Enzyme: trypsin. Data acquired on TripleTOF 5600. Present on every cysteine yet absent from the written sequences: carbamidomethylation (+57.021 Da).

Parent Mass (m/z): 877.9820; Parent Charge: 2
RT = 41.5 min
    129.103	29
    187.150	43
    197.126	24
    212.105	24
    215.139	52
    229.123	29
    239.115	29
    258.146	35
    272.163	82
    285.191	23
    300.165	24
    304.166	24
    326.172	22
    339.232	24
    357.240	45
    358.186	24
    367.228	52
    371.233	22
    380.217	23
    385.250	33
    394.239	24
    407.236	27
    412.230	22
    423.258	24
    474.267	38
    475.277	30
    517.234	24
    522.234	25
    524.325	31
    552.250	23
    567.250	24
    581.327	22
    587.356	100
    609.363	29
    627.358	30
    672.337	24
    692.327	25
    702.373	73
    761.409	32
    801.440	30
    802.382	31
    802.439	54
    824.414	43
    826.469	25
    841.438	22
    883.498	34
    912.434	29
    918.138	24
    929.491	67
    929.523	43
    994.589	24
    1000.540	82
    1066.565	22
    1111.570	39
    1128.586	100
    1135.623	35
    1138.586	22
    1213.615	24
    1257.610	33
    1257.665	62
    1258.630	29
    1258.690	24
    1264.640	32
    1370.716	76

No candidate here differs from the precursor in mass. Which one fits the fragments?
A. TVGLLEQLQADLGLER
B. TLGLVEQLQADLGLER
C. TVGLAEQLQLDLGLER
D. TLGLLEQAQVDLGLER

Which one? D, TLGLLEQAQVDLGLER. Count of matched b and y ions: 6 for A, 8 for B, 6 for C and 14 for D.

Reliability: almost certain, 99%
Annotated peaks: b_2-H2O 197.126 | b_2 215.139 | b_3 272.163 | y_2 304.166 | b_4-H2O 367.228 | b_4 385.250 | y_4 474.267 | y_5 587.356 | b_6-H2O 609.363 | y_6 702.373 | y_7 801.440 | b_8 826.469 | y_8 929.491 | y_9 1000.540 | y_10-NH3 1111.570 | y_10 1128.586 | y_11 1257.665 | y_12 1370.716